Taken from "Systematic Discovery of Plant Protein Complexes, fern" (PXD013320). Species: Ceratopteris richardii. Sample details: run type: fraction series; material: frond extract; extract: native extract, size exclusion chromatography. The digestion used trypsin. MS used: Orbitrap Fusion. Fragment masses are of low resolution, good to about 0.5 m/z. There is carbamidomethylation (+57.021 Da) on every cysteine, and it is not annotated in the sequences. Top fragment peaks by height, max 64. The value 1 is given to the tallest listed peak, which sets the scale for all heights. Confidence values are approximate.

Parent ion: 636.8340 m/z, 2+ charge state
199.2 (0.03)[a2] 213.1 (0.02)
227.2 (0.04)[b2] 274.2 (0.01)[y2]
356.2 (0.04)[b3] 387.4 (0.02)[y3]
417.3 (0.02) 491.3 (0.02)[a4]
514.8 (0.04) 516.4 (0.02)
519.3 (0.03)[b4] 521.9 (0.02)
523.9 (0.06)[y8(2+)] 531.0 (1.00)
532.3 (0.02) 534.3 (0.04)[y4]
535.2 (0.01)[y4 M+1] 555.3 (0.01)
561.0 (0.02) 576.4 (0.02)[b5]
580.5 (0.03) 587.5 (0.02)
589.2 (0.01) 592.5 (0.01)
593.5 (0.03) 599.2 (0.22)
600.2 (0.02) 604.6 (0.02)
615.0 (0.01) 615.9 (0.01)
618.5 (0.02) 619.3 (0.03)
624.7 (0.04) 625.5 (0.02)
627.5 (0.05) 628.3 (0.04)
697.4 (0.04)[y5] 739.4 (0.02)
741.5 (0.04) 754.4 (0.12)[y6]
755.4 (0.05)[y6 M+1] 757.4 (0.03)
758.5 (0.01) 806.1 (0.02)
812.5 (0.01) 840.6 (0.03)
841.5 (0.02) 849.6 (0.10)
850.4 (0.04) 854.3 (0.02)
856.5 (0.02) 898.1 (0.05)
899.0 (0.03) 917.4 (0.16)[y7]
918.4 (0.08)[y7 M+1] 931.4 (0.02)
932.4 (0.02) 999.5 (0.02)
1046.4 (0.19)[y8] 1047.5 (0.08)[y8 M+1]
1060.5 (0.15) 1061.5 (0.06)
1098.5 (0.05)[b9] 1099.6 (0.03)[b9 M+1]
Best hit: LLEYGYM(ox)LVR (0.99)
Modifications: oxidation on M7 | Theoretical neutral mass: 1271.6584 Da | Error: -3.9 ppm | Share of listed intensity explained: 32% | Backbone bonds with an ion: 8 of 9 | Protein match: Ribulose bisphosphate carboxylase/oxygenase activase, chloroplastic (KP509_28G002100, A0A8T2RAF7) | Protein positions: 463-472 | Species: Ceratopteris richardii